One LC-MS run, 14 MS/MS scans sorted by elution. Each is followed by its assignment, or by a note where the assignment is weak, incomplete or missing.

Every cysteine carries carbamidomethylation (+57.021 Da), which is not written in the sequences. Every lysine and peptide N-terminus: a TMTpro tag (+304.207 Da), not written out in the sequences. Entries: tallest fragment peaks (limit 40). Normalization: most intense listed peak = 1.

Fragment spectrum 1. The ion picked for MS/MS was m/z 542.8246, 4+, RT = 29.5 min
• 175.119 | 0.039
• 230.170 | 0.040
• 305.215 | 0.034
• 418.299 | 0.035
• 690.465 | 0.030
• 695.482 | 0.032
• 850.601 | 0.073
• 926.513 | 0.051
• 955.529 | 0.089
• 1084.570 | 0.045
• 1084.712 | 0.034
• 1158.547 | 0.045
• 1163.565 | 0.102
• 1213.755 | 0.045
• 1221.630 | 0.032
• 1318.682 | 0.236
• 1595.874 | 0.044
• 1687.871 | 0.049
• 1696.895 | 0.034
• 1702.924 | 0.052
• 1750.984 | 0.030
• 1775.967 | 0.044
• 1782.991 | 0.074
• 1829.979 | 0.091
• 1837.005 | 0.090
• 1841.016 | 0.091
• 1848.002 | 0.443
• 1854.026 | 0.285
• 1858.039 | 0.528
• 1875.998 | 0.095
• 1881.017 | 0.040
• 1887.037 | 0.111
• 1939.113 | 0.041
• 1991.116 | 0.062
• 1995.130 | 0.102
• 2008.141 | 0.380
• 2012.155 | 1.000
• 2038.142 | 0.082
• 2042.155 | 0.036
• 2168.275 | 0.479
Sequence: no peptide assigned

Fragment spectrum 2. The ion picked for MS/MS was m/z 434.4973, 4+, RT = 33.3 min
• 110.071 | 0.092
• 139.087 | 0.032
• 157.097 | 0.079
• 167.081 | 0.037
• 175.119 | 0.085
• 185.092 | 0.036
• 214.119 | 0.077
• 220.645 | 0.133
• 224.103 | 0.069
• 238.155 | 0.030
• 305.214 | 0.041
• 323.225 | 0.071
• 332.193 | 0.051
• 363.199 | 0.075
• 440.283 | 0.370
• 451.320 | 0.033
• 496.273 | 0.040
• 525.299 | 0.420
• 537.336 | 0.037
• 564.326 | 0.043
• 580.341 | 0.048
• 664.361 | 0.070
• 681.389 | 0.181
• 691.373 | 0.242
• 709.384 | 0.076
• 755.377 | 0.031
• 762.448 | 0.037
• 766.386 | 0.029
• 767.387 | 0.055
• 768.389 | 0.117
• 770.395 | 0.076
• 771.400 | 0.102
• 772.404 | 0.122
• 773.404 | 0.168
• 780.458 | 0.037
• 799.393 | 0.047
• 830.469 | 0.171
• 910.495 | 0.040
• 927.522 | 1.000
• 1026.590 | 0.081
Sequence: no reliable match

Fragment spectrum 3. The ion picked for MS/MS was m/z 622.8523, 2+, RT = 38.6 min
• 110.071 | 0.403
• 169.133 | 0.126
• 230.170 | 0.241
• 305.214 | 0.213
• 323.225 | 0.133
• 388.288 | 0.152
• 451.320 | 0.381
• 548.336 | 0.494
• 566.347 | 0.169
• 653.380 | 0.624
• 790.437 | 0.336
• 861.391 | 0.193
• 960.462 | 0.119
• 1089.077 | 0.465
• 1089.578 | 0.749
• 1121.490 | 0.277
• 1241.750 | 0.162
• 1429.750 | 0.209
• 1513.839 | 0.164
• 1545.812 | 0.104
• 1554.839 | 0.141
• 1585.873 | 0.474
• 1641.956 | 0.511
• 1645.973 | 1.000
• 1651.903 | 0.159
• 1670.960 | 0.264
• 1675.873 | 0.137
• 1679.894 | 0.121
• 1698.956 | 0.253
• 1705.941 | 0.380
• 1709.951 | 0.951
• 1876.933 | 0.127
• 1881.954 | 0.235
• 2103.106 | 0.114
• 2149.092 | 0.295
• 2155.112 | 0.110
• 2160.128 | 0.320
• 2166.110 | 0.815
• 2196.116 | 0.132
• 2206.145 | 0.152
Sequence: no reliable match

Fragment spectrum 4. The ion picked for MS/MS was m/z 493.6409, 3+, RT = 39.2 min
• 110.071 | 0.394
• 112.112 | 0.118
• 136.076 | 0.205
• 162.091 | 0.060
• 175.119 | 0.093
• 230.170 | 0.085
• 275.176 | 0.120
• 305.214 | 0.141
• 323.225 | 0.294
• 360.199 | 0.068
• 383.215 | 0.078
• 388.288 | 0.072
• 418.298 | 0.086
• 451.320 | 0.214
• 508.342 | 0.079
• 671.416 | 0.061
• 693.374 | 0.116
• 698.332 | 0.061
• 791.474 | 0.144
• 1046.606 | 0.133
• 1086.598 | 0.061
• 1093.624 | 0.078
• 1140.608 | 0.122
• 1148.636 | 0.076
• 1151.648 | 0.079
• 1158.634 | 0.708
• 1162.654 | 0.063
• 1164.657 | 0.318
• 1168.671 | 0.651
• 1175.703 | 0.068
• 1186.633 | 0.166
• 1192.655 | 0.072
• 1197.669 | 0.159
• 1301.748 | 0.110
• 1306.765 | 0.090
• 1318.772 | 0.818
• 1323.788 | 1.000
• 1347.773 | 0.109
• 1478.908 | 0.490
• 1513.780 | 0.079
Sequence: INRPGWK
Posterior probability: 70%
Other possibilities: other [30%]
Ions assigned: cleaved tag 305.214, b1 418.298, y1 451.320, b3-NH3 671.416, y4 791.474, precursor 1478.908

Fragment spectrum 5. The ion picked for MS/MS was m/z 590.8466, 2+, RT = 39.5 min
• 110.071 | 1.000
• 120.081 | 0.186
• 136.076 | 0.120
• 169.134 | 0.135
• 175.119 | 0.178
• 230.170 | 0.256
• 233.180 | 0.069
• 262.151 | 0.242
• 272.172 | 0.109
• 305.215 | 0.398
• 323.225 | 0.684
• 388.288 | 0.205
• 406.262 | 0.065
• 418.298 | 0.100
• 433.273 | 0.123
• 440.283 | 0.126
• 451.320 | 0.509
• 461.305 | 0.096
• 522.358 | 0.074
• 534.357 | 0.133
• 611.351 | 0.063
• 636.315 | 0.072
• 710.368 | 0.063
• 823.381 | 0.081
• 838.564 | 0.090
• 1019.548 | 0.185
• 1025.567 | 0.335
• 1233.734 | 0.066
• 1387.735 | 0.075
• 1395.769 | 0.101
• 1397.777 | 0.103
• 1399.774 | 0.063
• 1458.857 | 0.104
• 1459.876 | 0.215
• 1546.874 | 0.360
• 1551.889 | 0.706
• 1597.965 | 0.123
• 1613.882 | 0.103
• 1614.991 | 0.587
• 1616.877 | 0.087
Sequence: no reliable match

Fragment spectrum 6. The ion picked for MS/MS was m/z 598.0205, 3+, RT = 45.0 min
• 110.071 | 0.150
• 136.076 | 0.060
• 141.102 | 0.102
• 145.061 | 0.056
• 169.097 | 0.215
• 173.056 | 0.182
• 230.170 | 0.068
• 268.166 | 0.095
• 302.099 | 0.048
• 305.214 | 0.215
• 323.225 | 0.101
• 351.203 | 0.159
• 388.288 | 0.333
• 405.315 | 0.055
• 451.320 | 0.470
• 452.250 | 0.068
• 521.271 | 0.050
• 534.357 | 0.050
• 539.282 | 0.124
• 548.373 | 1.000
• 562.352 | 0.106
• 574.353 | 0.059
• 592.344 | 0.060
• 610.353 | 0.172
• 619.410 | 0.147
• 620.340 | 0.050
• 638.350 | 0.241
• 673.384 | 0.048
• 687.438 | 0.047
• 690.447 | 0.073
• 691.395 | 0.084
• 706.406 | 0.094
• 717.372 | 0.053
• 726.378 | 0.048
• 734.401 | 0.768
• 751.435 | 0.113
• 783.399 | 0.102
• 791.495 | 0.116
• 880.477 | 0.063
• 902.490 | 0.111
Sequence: VSDQNSPVLPK
Posterior probability: 40%
Other possibilities: other [60%]
Ions assigned: cleaved tag 305.214, y1 451.320, y2 548.373, precursor-NH3+++ 592.344, a4 706.406, b4-NH3 717.372, b4 734.401

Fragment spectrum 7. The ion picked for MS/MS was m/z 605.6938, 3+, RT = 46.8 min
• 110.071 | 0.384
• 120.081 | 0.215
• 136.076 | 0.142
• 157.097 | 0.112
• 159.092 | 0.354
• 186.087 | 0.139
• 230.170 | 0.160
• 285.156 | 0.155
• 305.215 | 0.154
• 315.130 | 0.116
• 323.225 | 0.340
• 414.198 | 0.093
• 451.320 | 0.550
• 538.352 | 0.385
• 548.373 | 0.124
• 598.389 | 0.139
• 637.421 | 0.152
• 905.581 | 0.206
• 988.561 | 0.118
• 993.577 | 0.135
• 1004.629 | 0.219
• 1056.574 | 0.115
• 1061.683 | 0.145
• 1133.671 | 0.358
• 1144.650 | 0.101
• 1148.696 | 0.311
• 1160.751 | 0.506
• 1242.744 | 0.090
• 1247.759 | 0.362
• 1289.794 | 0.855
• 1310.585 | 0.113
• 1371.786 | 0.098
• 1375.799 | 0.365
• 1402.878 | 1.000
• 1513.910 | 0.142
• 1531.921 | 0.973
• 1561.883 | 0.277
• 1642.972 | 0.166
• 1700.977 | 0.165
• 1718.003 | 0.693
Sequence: no peptide assigned

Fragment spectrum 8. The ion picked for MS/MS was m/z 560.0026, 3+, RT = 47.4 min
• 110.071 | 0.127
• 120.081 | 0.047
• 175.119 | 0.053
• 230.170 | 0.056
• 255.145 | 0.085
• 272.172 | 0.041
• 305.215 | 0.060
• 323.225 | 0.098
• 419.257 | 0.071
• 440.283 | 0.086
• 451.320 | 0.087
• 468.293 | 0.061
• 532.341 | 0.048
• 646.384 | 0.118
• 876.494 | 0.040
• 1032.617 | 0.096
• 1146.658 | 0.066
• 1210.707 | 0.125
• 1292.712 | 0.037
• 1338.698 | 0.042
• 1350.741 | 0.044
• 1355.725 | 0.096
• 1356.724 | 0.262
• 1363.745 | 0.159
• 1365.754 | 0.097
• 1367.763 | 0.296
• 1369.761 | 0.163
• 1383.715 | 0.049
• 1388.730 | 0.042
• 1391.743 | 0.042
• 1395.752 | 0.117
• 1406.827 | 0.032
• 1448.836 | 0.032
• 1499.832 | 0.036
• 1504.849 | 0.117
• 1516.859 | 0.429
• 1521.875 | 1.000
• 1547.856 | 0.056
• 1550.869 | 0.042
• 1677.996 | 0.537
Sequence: none found

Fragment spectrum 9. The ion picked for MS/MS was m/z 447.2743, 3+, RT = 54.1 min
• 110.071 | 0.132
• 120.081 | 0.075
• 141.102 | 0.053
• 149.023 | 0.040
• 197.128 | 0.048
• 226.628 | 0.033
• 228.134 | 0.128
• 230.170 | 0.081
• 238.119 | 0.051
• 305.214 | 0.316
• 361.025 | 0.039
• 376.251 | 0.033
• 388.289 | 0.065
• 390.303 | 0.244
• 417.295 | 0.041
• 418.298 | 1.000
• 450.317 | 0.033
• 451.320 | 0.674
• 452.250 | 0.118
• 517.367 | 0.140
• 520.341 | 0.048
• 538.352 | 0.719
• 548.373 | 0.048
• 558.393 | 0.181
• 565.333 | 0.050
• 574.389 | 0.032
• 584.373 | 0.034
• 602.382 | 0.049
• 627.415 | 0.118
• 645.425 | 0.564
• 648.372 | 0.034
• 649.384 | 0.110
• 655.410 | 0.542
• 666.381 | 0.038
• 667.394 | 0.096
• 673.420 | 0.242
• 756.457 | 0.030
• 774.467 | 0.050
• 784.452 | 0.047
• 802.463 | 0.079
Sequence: LGPTESK
Posterior probability: 75%
Other possibilities: other [25%]
Ions assigned: cleaved tag 305.214, a1 390.303, b1 418.298, y1 451.320, y2-H2O 520.341, y2 538.352, a4 645.425, y3-H2O 649.384, b4-H2O 655.410, y3 667.394, b4 673.420, a5 774.467, b5-H2O 784.452, b5 802.463

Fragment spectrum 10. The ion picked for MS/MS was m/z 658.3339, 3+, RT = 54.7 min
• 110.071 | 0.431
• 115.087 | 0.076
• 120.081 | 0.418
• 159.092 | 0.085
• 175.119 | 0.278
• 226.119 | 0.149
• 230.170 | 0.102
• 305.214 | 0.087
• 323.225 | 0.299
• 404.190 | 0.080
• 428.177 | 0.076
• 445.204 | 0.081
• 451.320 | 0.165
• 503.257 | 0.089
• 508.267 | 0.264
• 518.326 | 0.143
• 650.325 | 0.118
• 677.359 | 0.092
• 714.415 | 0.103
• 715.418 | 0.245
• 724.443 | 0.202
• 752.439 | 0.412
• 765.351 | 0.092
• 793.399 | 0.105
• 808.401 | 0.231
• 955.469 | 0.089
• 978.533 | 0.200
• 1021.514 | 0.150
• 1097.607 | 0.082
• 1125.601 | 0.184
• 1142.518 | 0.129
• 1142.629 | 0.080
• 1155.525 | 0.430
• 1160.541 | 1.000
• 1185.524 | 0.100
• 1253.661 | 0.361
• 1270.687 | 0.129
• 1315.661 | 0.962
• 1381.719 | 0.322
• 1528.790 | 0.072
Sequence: VNPHPEFQQFPQNS
Posterior probability: 90%
Other possibilities: none in contention
Calculated mass: 1971.9764 Da | Protein match: Proton-coupled folate transporter (Slc46a1, Q5EBA8)
Ions assigned: Imm-H 110.071, Imm-F 120.081, cleaved tag 305.214, internal FQQ 404.190, y4-NH3 428.177, y4 445.204, b2 518.326, a4 724.443, b4 752.439, b6 978.533, a7 1097.607, b7 1125.601, b8 1253.661, b9 1381.719, b10 1528.790

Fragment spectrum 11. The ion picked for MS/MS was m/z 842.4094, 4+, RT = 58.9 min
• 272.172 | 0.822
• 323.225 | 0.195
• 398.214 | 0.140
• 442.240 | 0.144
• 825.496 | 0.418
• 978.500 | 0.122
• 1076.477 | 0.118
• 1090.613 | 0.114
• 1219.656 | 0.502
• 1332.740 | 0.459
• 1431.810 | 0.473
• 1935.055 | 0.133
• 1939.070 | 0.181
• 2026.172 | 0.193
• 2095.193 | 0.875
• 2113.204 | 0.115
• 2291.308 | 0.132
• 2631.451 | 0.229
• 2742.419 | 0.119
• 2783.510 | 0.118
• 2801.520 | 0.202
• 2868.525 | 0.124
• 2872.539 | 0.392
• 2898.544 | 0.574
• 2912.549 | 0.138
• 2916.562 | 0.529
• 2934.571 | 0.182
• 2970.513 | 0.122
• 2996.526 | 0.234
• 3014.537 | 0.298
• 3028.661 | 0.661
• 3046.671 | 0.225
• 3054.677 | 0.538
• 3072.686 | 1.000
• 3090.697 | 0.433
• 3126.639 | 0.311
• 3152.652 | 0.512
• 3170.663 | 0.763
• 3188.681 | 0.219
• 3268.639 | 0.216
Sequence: unidentified

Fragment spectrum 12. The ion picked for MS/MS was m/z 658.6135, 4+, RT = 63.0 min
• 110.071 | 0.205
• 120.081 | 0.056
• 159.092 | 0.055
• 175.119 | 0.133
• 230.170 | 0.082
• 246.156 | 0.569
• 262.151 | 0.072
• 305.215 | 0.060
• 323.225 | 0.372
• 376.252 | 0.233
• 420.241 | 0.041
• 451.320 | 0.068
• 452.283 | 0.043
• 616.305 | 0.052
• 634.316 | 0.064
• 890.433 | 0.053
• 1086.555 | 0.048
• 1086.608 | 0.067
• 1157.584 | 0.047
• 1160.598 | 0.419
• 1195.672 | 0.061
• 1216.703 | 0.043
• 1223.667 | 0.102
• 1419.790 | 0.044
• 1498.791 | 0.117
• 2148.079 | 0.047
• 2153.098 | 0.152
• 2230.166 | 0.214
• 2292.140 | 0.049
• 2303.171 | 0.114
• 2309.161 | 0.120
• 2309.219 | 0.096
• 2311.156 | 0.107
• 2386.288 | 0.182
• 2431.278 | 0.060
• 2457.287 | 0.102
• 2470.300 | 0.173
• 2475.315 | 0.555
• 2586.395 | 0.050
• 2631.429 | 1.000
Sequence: no reliable match

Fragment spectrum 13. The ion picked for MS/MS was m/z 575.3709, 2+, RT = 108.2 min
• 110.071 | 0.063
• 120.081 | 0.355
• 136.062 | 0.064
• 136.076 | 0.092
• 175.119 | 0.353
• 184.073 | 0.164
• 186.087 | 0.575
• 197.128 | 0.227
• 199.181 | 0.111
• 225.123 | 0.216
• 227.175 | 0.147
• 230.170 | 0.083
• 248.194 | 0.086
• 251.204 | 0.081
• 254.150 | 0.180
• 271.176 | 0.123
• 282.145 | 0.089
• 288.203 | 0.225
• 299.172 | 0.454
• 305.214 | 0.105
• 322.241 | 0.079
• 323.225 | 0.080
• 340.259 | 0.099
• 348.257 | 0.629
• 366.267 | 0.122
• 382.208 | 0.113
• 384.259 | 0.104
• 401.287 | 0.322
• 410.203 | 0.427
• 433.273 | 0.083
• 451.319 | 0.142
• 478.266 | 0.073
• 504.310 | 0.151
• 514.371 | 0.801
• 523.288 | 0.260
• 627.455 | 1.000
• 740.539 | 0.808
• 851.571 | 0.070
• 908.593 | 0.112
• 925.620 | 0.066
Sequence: unassigned

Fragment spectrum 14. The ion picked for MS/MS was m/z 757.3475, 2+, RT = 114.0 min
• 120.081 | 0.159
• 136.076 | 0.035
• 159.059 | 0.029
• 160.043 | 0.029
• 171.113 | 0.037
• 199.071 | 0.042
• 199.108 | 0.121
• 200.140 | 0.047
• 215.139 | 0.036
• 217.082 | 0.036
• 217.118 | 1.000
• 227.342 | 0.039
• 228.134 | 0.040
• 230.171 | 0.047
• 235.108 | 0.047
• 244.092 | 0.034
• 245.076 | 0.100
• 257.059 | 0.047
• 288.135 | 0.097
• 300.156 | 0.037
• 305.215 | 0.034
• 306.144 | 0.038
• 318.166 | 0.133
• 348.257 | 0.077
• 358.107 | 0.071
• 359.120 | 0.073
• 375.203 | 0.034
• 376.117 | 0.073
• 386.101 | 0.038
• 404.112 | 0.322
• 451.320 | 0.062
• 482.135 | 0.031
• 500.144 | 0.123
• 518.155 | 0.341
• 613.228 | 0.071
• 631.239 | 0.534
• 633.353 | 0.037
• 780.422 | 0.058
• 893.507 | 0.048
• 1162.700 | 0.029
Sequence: unassigned

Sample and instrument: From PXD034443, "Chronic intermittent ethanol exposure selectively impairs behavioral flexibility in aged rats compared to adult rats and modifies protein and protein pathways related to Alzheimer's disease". Species sampled: Rattus norvegicus. Recorded for this sample: material: hippocampus; time: young adult (8 weeks old at start); tmt mix: ethanol gavage and water gavage rats; fraction: 20. Digest: trypsin. MS instrument: Q Exactive HF.